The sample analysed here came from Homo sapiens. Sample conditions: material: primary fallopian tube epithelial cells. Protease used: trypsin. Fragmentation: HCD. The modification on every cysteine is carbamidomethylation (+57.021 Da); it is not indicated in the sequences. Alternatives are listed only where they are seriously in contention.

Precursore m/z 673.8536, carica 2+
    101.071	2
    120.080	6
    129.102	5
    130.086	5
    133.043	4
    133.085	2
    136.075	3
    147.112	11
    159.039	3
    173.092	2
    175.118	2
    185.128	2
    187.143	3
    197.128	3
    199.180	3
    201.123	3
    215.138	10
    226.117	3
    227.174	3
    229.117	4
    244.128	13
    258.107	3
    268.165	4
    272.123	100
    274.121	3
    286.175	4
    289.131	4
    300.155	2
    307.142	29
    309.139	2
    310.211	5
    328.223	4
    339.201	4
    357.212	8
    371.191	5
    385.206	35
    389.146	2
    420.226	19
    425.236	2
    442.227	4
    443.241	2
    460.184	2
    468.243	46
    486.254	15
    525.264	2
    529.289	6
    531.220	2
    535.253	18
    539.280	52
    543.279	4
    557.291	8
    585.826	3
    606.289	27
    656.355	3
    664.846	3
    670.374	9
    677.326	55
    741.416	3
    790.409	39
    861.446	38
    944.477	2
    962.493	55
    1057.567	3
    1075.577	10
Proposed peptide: [+43.0058]-DILTAIAADLCK
ID confidence: 99%
Formula: C57H99N15O20S
Calculated mass: 1345.6912 Da
Precursor mass error: +1.1 ppm
Explained intensity: 94%
Backbone bonds with an ion: 11 of 11
Source protein: Aldehyde dehydrogenase family 3 member A2 (ALDH3A2, P51648)
Species: Homo sapiens
Observed mass: 1345.693 Da
Fragment matches: [(272.123, "b2"), (677.326, "y6"), (962.493, "y9"), (539.280, "b5-H2O"), (468.243, "b4-H2O"), (790.409, "y7"), (861.446, "y8"), (385.206, "b3"), (307.142, "y2"), (606.289, "y5"), (420.226, "y3"), (535.253, "y4"), (486.254, "b4"), (244.128, "a2"), (147.112, "y1"), (1075.577, "y10"), (215.138, "int(LT)"), (670.374, "b6"), (557.291, "b5"), (357.212, "a3"), (529.289, "y10-H2O 2+"), (371.191, "int(IAAD)"), (310.211, "int(ILT-H2O)"), (130.086, "y1-NH3"), (129.102, "y1-H2O"), (268.165, "int(LTA-H2O)"), (229.117, "int(DL)"), (289.131, "y2-H2O"), (328.223, "int(ILT)"), (133.043, "imm C(cam)"), (286.175, "int(LTA)"), (1057.567, "y10-H2O"), (741.416, "b7"), (197.128, "int(LT-H2O)"), (258.107, "int(AAD)"), (274.121, "int(LC)"), (585.826, "y11-H2O 2+"), (227.174, "int(IL)"), (199.180, "int(IL-CO)"), (201.123, "int(DL-CO)"), (159.039, "b1"), (187.143, "int(LT-CO)"), (664.846, "parent-H2O 2+"), (185.128, "int(AI)"), (460.184, "int(ADLC)"), (300.155, "int(ADL)"), (173.092, "int(TA)"), (944.477, "y9-H2O"), (389.146, "int(DLC)")]